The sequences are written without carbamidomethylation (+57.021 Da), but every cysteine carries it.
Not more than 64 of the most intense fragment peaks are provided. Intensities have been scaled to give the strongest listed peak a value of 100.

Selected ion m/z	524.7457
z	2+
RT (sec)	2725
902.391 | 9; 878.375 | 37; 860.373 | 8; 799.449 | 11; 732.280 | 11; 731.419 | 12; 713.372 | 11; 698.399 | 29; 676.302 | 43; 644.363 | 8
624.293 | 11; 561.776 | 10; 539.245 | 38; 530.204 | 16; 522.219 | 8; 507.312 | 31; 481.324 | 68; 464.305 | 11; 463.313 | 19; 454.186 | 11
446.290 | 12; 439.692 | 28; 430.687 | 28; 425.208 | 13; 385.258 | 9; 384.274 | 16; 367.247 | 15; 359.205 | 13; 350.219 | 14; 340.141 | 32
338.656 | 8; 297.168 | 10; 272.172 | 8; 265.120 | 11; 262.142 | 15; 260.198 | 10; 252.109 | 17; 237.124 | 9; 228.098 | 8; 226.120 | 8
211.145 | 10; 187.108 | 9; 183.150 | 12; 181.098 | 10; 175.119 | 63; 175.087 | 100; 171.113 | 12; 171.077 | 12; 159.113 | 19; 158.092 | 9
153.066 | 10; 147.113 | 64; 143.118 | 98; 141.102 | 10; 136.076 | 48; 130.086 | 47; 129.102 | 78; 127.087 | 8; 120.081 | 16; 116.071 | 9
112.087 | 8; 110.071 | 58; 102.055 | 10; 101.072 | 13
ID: GIW[Oxidation]HNYDK
Assignment confidence: 0.90
Calculated mass: 1047.4774 Da
Precursor mass error: -0.5 ppm
Matched intensity: 50%
Protein match: Creatine kinase S-type, mitochondrial (Ckmt2, Q6P8J7)
Protein positions: 250-257
Species: Mus musculus
Stretches of unproven order: G1-I2
Annotation: 110.07 imm. H, 129.10 y(1)-H2O, 130.09 y(1)-NH3, 136.08 imm. Y, 143.12 a(2), 147.11 y(1), 171.11 b(2), 252.11 internal HN, 262.14 y(2), 338.66 y(5)^2, 340.14 internal W[Oxidation]H, 425.21 y(3), 430.69 y(6)-H2O^2, 439.69 y(6)^2, 454.19 internal W[Oxidation]HN, 522.22 y(4)-NH3, 539.25 y(4), 624.29 b(5), 676.30 y(5), 860.37 y(6)-H2O, 878.38 y(6), 902.39 b(7)

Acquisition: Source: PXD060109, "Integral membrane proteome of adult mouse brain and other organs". Origin (species): Mus musculus. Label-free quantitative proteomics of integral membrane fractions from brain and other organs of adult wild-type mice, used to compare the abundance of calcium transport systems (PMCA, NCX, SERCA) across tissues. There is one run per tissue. Sample conditions: genotype: wild type; material: heart; extract: integral membrane fraction (carbonate-extracted); time: adult. Proteins were digested with trypsin.